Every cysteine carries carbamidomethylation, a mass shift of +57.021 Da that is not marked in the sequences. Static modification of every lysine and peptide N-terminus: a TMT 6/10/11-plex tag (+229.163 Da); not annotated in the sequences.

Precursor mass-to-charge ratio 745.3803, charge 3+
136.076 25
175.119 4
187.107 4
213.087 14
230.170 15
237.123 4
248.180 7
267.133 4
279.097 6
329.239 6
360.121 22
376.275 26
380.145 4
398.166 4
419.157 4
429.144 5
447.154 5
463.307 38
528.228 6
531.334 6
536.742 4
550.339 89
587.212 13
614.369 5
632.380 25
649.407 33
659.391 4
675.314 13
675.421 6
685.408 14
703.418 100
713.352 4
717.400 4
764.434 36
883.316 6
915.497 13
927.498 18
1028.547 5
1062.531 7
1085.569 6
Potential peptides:
1) VTTTAPDM[+15.9949]SGTYDVSSK - 0.99
Calculated mass: 2233.1190 Da
Intensity explained: 86%
Bond coverage: 14 of 16
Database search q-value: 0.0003
Measured neutral mass: 2233.119 Da
Residues whose order the peaks leave open: P6-D7
Fragment annotation: 376.275 y1 | 463.307 y2 | 550.339 y3 | 649.407 y4 | 764.434 y5 | 927.498 y6 | 1028.547 y7 | 1085.569 y8 | 329.239 b1 | 531.334 b3 | 632.380 b4 | 703.418 b5 | 915.497 b7 | 1062.531 b8 | 614.369 b4-H2O | 685.408 b5-H2O | 675.421 a5 | 187.107 int(VS) | 213.087 int(PD) | 279.097 int(YD) | 360.121 int(PDM[+15.9949]) | 380.145 int(TYD) | 447.154 int(PDM[+15.9949]S) | 136.076 Y immonium | 230.170 tag ion

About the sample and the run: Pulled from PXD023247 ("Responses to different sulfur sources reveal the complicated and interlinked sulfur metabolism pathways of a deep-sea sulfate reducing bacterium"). The analysed material came from Oceanidesulfovibrio marinus. Recorded for this sample: run type: fraction series; strain: CS1; material: cells. Proteolytic enzyme: trypsin. Note that the data were acquired on Q Exactive Plus with HCD fragmentation.